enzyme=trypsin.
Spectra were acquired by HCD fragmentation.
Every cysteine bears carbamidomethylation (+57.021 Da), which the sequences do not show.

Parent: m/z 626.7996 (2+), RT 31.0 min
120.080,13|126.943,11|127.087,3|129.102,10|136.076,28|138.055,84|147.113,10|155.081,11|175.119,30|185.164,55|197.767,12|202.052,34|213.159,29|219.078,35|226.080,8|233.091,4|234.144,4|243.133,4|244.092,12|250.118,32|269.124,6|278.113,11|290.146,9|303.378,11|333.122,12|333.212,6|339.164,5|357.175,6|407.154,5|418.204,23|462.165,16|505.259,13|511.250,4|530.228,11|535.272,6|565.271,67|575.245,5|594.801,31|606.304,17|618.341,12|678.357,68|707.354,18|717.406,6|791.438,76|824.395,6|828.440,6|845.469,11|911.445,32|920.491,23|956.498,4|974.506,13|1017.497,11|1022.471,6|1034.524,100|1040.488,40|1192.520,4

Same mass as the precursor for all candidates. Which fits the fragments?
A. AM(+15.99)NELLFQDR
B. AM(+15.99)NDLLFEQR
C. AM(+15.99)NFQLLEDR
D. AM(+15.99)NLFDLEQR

A, that is, AM(+15.99)NELLFQDR.

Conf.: fairly high, 90%
Assigned peaks: y1 = 175.119, y2 = 290.146, y3 = 418.204, y4 = 565.271, y5 = 678.357, y6 = 791.438, y7 = 920.491, y8 = 1034.524, b2 = 219.078, b3 = 333.122, b4 = 462.165, b5 = 575.245, y8-NH3 = 1017.497, b2-CH4SO = 155.081, b3-CH4SO = 269.124, b5-CH4SO = 511.250, prec-CH4SO++ = 594.801, internal NE-H2O = 226.080, internal EL = 243.133, internal NE = 244.092, internal NEL-H2O = 339.164, internal NEL = 357.175, imm. F = 120.080